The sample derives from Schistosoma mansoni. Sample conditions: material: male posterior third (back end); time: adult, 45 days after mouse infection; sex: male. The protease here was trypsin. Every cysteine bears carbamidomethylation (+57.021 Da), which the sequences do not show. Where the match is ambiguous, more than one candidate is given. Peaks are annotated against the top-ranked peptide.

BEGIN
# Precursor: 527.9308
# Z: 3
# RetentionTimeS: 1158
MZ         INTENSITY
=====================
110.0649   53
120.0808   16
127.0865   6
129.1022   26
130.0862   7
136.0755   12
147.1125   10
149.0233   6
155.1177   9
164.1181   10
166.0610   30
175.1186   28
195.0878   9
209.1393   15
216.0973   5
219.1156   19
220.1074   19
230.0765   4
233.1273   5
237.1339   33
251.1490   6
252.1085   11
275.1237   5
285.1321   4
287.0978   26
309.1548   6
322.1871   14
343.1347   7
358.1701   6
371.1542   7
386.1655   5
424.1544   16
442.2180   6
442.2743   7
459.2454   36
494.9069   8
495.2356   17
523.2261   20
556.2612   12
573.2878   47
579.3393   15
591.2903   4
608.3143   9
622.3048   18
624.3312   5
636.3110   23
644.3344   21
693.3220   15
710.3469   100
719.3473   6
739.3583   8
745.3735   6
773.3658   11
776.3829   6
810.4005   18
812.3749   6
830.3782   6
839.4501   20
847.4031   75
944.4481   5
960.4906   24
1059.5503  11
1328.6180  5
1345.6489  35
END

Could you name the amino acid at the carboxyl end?
The residue is arginine (R).

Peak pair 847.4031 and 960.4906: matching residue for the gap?
Spacing 113.0875 -> leucine or isoleucine (L/I), residue mass 113.0841.

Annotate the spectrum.
110.06: b2-H2O^2
120.08: Imm-F
175.12: y1
195.09: int. HG
209.14: a2
230.08: int. ND
237.13: b2
251.15: int. LH
252.11: int. HN
275.12: int. HH
285.13: int. HF
287.10: int. GND
322.19: y2
386.17: int. GNDV
424.15: int. HGND
442.22: y3-NH3
459.25: y3
494.91: y12^3
523.23: b5
556.26: y4-NH3
573.29: y4
693.32: y5-NH3
710.35: y5
830.38: y6-NH3
847.40: y6
960.49: y7
1059.55: y8
1328.62: y11-NH3
1345.65: y11

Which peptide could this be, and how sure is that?
VHGNDVLHHNHFR [confident, 99%]